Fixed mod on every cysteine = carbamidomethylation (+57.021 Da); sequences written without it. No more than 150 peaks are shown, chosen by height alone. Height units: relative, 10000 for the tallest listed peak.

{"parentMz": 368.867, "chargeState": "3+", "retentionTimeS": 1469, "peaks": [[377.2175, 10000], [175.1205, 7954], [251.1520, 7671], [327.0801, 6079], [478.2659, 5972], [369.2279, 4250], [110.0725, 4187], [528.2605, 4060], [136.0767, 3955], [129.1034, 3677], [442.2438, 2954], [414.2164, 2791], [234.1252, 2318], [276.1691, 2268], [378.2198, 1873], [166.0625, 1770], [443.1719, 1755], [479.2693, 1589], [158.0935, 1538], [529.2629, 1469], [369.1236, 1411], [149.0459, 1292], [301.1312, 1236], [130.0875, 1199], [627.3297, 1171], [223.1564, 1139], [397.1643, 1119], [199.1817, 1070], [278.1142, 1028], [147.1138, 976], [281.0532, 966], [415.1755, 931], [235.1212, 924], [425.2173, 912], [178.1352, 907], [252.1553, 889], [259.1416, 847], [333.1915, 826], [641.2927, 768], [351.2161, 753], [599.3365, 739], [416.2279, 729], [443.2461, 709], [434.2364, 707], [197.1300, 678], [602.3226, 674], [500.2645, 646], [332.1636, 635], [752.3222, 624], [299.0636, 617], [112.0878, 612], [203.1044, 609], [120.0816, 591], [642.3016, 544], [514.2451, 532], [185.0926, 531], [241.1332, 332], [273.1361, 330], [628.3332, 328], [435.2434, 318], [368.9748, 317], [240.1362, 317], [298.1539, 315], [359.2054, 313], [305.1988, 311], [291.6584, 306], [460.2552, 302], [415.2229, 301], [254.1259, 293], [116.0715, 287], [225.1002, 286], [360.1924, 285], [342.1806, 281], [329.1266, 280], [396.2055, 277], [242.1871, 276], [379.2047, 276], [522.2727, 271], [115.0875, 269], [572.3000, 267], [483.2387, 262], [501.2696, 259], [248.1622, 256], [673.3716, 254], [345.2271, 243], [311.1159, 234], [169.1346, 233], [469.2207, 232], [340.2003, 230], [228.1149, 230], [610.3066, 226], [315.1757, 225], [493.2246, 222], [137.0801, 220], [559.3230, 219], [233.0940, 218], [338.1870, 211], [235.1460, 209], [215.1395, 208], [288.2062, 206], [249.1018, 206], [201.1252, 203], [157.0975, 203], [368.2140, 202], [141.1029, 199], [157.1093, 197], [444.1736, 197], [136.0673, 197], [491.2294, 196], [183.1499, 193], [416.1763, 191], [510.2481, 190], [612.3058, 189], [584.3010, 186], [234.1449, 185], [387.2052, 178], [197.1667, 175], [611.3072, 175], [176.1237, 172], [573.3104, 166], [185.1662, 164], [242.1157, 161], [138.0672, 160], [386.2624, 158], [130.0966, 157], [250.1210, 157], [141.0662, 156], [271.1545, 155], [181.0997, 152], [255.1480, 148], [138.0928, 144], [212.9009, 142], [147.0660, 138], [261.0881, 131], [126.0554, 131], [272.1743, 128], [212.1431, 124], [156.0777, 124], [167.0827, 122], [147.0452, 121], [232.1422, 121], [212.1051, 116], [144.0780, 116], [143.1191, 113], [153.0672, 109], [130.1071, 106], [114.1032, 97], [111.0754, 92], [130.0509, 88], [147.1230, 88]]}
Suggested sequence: LHYNVTTTR
Confidence in the match: 99%
Bond coverage: 7 of 8
What each peak is:
- 377.2175: y3
- 175.1205: y1
- 251.1520: b2
- 478.2659: y4
- 110.0725: imm(H)
- 528.2605: b4
- 136.0767: imm(Y)
- 414.2164: b3
- 276.1691: y2
- 378.2198: y3 isotope
- 479.2693: y4 isotope
- 158.0935: y1-NH3
- 529.2629: b4 isotope
- 301.1312: internal-HY
- 627.3297: b5
- 223.1564: a2
- 278.1142: internal-YN
- 415.1755: internal-HYN
- 252.1553: b2 isotope
- 259.1416: y2-NH3
- 599.3365: a5
- 500.2645: a4
- 112.0878: imm(R-NH3)
- 203.1044: internal-TT
- 514.2451: internal-HYNV
- 185.0926: internal-TT-H2O
- 273.1361: internal-HY-CO
- 628.3332: b5 isotope
- 359.2054: y3-H2O
- 460.2552: y4-H2O
- 415.2229: b3 isotope
- 360.1924: y3-NH3
- 396.2055: b3-H2O
- 501.2696: a4 isotope
- 673.3716: y6-H2O
- 610.3066: b5-NH3
- 137.0801: imm(Y) isotope
- 559.3230: y5-H2O
- 201.1252: internal-VT
- 157.1093: y1-H2O
- 416.1763: internal-HYN isotope
- 510.2481: b4-H2O
- 611.3072: b5-NH3 isotope
- 176.1237: y1 isotope
- 250.1210: internal-YN-CO
- 111.0754: imm(H) isotope

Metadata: The sample material stems from Homo sapiens. Digestion protease: trypsin. The experiment used HCD for fragmentation.